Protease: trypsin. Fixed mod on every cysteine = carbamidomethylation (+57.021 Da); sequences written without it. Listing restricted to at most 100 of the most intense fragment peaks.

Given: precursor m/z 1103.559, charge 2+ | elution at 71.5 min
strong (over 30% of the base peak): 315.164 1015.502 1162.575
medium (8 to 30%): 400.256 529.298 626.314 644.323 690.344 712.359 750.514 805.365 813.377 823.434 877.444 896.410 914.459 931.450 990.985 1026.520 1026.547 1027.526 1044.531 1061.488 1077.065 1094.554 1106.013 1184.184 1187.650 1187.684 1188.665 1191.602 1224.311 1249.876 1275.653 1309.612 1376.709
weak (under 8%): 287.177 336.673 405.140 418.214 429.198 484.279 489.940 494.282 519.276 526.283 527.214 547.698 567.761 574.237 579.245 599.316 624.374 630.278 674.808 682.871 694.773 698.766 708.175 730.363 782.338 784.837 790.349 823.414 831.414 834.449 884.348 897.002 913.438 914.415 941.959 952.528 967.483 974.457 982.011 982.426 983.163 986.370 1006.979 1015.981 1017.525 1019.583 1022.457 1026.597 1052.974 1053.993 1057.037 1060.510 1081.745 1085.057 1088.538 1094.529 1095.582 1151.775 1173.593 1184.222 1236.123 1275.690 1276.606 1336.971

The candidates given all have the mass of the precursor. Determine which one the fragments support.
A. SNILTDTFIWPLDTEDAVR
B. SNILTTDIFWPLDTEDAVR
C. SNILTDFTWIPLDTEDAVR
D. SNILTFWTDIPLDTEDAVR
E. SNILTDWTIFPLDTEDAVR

E

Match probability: 99%
Annotation:
- 690.344: y(6)
- 805.365: y(7) +D
- 1015.502: y(9) +PL
- 1162.575: y(10) +F
- 1275.653: y(11) +I
- 1376.709: y(12) +T
- 315.164: b(3) +SNI
- 529.298: b(5) +LT
- 644.323: b(6) +D
- 931.450: b(8) +WT
- 1044.531: b(9) +I
- 1191.602: b(10) +F
- 626.314: b(6)-H2O
- 813.377: b(7)-NH3
- 913.438: b(8)-H2O
- 914.415: b(8)-NH3
- 1026.520: b(9)-H2O
- 1173.593: b(10)-H2O
- 1094.554: p-H2O++